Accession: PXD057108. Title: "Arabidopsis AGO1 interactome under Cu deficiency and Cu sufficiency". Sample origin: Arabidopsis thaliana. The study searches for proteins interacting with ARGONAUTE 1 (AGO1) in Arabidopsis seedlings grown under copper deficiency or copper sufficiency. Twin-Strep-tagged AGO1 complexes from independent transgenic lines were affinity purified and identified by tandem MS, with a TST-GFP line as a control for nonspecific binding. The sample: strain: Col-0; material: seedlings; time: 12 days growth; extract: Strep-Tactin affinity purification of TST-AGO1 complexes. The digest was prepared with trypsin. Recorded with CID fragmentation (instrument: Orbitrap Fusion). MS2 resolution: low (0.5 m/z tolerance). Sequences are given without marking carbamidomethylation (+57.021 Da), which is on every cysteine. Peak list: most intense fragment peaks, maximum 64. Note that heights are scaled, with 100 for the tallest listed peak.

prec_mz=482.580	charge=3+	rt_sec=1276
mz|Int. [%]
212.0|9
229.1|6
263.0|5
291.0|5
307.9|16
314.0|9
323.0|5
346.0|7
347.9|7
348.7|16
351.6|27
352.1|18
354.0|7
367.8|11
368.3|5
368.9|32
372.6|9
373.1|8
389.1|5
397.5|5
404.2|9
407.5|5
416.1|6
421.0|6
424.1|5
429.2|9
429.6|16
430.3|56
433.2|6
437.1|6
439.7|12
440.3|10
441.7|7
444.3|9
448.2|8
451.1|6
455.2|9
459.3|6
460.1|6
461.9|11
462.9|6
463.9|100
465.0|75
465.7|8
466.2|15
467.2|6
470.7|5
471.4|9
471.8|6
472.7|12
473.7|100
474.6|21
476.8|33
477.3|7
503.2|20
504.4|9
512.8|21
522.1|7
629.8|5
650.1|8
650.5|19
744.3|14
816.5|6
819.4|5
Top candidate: ERAEEEAKVAADK
Estimated probability: 0.85
Modified residues: none | Monoisotopic mass: 1444.7158 Da | Matched intensity: 17%
Peak identities:
351.6 y7^2
372.6 b6^2
404.2 y4
439.7 y12^3
476.8 parent-H2O^3
503.2 y5
512.8 b9-H2O^2
650.5 b12^2
744.3 b6